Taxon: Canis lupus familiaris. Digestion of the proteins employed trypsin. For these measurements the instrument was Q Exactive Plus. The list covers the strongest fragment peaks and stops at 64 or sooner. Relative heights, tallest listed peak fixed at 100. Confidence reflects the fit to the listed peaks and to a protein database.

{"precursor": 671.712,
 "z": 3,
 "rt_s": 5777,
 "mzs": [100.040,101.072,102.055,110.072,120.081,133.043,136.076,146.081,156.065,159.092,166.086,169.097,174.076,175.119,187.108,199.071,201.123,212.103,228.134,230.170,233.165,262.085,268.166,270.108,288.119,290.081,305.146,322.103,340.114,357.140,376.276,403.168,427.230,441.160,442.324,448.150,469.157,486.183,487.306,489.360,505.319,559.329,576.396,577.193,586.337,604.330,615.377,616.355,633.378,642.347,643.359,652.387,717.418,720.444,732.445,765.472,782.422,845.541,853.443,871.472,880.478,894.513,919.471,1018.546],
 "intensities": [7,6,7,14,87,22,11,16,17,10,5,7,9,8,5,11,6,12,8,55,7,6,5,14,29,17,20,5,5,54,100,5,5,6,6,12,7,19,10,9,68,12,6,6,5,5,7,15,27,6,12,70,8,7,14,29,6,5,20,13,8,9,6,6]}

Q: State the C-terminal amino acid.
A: Lysine, i.e. K.

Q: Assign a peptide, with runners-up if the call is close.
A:
1. VSVQLDPNPAFLVQEK(tmt) (0.99)

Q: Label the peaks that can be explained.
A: 376.276 y1, 505.319 y2, 633.378 y3, 732.445 y4, 187.108 b2, 642.347 b6, 853.443 b8, 487.306 y2-18, 616.355 y3-17, 169.097 b2-18, 268.166 b3-18, 101.072 Q immonium, 102.055 E immonium, 120.081 F immonium, 230.170 intact tag

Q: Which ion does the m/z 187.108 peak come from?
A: The peak at m/z 187.108 belongs to b2, i.e. the first 2 residues (VS), charge 1+.